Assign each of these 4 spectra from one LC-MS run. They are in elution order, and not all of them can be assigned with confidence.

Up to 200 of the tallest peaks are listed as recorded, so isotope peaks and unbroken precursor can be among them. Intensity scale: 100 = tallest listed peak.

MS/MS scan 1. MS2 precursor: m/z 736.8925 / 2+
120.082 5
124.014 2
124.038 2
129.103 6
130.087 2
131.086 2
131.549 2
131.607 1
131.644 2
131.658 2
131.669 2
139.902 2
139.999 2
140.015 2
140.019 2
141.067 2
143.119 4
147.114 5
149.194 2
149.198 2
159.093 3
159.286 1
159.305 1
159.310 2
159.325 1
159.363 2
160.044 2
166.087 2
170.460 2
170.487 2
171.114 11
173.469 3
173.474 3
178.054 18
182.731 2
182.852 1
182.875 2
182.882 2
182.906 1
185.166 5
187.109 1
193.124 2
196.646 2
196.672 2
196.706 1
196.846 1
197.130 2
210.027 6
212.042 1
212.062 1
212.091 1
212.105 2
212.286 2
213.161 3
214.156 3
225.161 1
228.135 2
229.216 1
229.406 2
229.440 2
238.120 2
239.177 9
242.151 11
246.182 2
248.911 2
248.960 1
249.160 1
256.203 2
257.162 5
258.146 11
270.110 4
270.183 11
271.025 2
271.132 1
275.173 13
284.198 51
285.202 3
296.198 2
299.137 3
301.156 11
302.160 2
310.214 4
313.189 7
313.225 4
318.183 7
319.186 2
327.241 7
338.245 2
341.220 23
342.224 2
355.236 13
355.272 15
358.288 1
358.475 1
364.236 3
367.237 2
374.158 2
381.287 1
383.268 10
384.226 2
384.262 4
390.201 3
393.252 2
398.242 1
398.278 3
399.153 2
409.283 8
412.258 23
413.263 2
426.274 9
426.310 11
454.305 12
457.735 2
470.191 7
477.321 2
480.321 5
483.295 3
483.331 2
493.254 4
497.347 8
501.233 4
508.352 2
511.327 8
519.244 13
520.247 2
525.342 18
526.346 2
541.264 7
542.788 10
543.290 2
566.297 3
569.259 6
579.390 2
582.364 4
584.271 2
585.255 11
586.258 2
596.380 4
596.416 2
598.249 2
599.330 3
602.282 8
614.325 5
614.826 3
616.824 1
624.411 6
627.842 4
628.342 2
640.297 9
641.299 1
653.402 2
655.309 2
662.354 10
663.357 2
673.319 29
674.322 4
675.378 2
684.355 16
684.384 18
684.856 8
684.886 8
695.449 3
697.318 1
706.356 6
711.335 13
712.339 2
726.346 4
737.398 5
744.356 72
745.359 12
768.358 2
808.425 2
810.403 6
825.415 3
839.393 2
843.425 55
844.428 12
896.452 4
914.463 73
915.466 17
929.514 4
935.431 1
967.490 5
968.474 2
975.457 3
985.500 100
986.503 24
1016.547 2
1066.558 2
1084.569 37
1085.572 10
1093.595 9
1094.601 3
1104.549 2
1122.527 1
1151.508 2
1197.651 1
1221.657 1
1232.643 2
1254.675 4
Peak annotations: -
Suggested sequence: no peptide assigned

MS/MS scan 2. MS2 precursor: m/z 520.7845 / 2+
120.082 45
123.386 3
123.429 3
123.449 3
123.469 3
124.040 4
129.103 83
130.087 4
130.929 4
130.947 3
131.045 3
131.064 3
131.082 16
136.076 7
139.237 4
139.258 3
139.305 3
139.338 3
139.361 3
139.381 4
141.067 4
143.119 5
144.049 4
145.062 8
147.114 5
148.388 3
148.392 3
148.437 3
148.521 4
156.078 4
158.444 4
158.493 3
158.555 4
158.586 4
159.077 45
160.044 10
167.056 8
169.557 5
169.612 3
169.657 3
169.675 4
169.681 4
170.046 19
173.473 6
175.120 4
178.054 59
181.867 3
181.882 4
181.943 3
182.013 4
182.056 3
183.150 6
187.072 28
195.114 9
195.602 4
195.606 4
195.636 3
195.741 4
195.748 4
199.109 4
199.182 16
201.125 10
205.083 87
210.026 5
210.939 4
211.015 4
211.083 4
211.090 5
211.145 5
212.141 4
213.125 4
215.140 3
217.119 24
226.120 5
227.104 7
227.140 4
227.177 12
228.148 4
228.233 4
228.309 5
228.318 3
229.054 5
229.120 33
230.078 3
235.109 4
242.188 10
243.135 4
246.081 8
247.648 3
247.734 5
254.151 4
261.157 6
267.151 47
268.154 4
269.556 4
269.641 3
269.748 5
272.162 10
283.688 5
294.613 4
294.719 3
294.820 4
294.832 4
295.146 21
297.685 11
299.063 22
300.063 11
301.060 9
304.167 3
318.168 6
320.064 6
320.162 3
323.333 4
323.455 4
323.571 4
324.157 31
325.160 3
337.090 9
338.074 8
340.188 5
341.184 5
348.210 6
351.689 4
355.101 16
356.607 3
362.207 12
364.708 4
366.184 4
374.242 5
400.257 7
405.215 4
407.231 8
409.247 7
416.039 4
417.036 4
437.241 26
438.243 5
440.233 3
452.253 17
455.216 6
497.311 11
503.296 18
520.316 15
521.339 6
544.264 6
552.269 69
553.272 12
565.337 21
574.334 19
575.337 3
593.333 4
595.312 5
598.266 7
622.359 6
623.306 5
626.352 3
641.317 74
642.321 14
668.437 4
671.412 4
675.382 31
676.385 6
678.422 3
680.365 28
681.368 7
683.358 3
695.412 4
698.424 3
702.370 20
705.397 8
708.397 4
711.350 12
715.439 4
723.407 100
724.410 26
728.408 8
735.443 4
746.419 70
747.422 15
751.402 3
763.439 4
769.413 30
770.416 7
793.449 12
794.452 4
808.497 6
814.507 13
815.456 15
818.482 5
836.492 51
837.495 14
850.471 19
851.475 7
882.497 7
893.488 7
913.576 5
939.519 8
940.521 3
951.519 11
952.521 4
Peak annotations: a_2 at 131.082 | b_2-H2O at 141.067 | b_2 at 159.077 | y_2-H2O at 187.072 | y_2 at 205.083 | b_3-H2O at 254.151 | b_3 at 272.162 | b_6^2+ at 297.685 | y_3 at 318.168 | int(PPE) at 324.157 | int(PPE) M+1 at 325.160 | int(PEL) at 340.188 | b_7^2+ at 362.207 | b_4 at 400.257 | int(PPEL) at 437.241 | int(PPEL) M+1 at 438.243 | int(KPPE) at 452.253 | int(PELD) at 455.216 | b_5 at 497.311 | y_5 at 544.264 | int(PPELD) at 552.269 | int(PPELD) M+1 at 553.272 | y_6-H2O at 623.306 | y_6 at 641.317 | y_6 M+1 at 642.321 | a_7 at 695.412 | b_7-H2O at 705.397 | b_7 at 723.407 | b_7 M+1 at 724.410 | y_7-H2O at 751.402 | y_7 at 769.413 | y_7 M+1 at 770.416 | a_8 at 808.497 | b_8-H2O at 818.482 | b_8 at 836.492 | b_8 M+1 at 837.495 | y_8 at 882.497 | y_9 at 939.519 | y_9 M+1 at 940.521 | b_9 at 951.519 | b_9 M+1 at 952.521
Suggested sequence: TGLKPPELDA [0.99]

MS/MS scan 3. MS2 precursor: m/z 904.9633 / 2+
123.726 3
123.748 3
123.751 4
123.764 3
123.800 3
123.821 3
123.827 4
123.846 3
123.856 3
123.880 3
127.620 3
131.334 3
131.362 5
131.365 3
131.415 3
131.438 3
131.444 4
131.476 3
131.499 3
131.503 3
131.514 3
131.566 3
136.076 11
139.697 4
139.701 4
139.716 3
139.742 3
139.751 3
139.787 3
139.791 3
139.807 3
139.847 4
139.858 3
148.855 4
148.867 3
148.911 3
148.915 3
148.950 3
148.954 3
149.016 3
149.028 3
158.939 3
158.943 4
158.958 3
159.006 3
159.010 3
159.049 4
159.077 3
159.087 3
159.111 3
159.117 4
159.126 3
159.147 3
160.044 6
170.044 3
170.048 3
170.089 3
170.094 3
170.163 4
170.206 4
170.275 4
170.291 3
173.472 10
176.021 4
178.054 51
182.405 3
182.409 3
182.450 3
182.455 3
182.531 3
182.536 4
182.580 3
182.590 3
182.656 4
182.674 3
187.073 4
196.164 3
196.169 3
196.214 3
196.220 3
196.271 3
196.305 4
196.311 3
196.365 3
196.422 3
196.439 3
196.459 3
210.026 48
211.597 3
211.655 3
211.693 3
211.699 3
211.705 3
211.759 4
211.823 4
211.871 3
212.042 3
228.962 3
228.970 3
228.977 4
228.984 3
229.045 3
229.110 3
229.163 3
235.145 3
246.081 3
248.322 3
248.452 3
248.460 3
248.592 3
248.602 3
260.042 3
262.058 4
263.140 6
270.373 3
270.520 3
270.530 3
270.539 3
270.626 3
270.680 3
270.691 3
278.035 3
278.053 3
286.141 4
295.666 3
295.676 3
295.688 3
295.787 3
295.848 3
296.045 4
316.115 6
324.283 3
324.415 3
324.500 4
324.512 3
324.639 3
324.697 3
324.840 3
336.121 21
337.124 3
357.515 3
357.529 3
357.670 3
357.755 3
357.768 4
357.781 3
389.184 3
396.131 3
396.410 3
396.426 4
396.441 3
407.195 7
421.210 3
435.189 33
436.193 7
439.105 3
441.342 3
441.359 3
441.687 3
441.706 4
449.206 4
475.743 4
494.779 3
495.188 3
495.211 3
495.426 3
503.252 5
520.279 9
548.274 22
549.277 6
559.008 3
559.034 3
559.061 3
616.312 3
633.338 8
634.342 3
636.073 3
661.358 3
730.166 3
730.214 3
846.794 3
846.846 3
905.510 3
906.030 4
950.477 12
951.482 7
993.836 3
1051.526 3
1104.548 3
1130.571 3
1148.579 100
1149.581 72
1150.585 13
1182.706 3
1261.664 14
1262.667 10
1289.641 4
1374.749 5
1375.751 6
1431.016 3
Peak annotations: imm(Y) at 136.076 | b_3 at 336.121 | b_3 M+1 at 337.124 | a_4 at 407.195 | b_4 at 435.189 | b_4 M+1 at 436.193 | y_8^2+ at 475.743 | a_5 at 520.279 | b_5 at 548.274 | b_5 M+1 at 549.277 | y_5-NH3 at 616.312 | y_5 at 633.338 | y_5 M+1 at 634.342 | b_6 at 661.358 | y_8 at 950.477 | y_8 M+1 at 951.482 | y_9 at 1051.526 | y_10-H2O at 1130.571 | y_10 at 1148.579 | y_10 M+1 at 1149.581 | y_10 M+2 at 1150.585 | y_11 at 1261.664 | y_11 M+1 at 1262.667 | y_12 at 1374.749 | y_12 M+1 at 1375.751
Suggested sequence: GDYVIIPTPGYPPYTR [0.90]

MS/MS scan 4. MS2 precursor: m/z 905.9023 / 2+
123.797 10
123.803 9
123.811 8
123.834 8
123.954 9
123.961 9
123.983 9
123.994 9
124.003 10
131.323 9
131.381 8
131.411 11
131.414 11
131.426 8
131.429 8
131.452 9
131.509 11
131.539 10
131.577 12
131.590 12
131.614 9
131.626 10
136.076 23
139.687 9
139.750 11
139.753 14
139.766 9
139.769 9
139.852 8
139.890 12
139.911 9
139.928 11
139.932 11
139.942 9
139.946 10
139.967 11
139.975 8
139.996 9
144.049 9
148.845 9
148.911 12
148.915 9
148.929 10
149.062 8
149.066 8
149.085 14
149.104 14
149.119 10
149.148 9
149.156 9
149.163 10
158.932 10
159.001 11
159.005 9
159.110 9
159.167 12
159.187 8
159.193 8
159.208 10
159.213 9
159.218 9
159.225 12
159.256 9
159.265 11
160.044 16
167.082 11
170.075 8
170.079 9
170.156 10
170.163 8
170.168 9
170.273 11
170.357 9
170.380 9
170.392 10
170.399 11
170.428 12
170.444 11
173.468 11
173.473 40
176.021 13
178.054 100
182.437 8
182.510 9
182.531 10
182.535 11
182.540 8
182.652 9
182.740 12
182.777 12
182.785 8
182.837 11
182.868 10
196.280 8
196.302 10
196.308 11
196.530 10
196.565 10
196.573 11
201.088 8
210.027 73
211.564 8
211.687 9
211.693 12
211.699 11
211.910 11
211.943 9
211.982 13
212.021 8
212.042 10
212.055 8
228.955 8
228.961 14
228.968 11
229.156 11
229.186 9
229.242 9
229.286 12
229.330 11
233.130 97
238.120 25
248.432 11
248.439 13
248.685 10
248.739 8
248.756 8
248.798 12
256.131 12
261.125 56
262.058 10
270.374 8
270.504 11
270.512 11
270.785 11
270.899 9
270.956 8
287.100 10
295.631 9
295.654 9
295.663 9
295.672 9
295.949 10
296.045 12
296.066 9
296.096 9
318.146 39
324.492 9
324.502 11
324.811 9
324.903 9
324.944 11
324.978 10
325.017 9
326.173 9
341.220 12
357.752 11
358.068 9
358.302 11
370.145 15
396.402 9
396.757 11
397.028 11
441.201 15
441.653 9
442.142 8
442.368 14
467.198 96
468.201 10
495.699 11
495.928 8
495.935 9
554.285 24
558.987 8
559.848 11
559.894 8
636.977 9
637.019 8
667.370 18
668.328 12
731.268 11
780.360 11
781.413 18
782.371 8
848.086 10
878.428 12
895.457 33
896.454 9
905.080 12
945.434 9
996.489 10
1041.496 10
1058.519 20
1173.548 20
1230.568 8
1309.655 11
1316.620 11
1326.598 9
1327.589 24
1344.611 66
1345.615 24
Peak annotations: imm(Y) at 136.076 | int(DGN) at 287.100 | int(PYG) at 318.146 | int(PLD) at 326.173 | y_3 at 370.145 | int(PLDD) at 441.201 | y_4 at 467.198 | y_4 M+1 at 468.201 | b_5 at 554.285 | b_6 at 667.370 | int(PLDDLN) at 668.328 | b_7 at 781.413 | b_8-NH3 at 878.428 | b_8 at 895.457 | b_8 M+1 at 896.454 | b_9-NH3 at 1041.496 | b_9 at 1058.519 | b_10 at 1173.548 | b_11 at 1230.568 | a_12 at 1316.620 | b_12-H2O at 1326.598 | b_12-NH3 at 1327.589 | b_12 at 1344.611 | b_12 M+1 at 1345.615
Suggested sequence: LPLDDLNNYDGNPYGM [0.99]

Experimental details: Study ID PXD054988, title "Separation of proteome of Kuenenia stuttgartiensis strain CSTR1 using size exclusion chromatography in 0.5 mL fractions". The sample was obtained from Candidatus Kuenenia stuttgartensis. Cell extract of the anammox bacterium Kuenenia stuttgartiensis strain CSTR1 was separated by size exclusion chromatography into 0.5 mL fractions. Each fraction and the crude extract were analysed by shotgun proteomics to map protein elution profiles. Experimental condition: run type: fraction series; strain: CSTR1; material: cell extract; extract: size exclusion fraction F17 (0.5 mL); fraction: F17. The digestion used trypsin. Instrument = Orbitrap Fusion; fragmentation = HCD.